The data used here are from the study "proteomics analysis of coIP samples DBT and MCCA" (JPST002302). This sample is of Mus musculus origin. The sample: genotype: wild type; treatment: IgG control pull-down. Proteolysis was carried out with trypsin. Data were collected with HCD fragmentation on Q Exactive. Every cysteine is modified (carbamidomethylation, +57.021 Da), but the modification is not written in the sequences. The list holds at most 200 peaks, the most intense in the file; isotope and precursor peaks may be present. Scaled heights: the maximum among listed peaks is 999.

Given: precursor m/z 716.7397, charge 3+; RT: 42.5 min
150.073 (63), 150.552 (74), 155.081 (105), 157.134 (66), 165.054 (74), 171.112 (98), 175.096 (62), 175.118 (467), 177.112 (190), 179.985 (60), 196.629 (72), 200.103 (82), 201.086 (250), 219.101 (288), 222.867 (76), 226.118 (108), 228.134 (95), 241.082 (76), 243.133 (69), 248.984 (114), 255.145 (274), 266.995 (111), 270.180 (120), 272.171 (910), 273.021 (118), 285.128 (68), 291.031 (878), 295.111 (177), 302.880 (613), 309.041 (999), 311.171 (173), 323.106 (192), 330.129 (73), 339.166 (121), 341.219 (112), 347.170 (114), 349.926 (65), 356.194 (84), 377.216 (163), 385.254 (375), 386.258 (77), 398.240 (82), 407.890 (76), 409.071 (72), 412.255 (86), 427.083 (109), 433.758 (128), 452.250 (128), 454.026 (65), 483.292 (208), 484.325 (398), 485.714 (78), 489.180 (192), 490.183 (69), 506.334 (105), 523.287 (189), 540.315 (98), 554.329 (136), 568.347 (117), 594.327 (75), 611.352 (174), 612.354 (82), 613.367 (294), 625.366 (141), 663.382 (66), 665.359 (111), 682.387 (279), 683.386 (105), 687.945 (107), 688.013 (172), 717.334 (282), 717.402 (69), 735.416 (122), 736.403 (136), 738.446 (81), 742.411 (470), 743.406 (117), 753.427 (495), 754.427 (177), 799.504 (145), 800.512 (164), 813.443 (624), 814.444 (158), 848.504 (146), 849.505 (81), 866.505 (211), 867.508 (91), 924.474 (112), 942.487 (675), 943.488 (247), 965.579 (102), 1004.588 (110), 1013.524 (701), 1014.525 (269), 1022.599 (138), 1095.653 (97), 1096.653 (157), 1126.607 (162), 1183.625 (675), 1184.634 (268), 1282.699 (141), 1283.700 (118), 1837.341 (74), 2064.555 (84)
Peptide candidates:
1) QAGVLAAAALVGLAEAEEVLPR: 99%
Modifications: none
Monoisotopic mass: 2147.1950 Da
Mass error: +1.0 ppm
Explained intensity: 58%
Bond coverage: 18 of 21
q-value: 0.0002
Taxon: Mus musculus
Measured neutral mass: 2147.197 Da
Stretches of unproven order: Q1-A2, G3-V4, L5-A6
Fragment ions:
171.112: int. GL
175.118: y1
200.103: b2
201.086: int. AE
228.134: int. AGV
255.145: y2-NH3
270.180: int. GVL
272.171: y2
330.129: int. EAE
339.166: b4-NH3
341.219: int. AGVL
356.194: b4
385.254: y3
386.258: y3 13C
452.250: b5-NH3
484.325: y4
523.287: b6-NH3
540.315: b6
594.327: b7-NH3
611.352: b7
612.354: b7 13C
613.367: y5
665.359: b8-NH3
682.387: b8
683.386: b8 13C
735.416: b9-H2O
736.403: b9-NH3
742.411: y6
753.427: b9
754.427: b9 13C
813.443: y7
814.444: y7 13C
848.504: b10-H2O
849.505: b10-H2O 13C
866.505: b10
867.508: b10 13C
924.474: y8-H2O
942.487: y8
943.488: y8 13C
965.579: b11
1004.588: b12-H2O
1013.524: y9
1014.525: y9 13C
1022.599: b12
1126.607: y10
1183.625: y11
1184.634: y11 13C
1282.699: y12
1283.700: y12 13C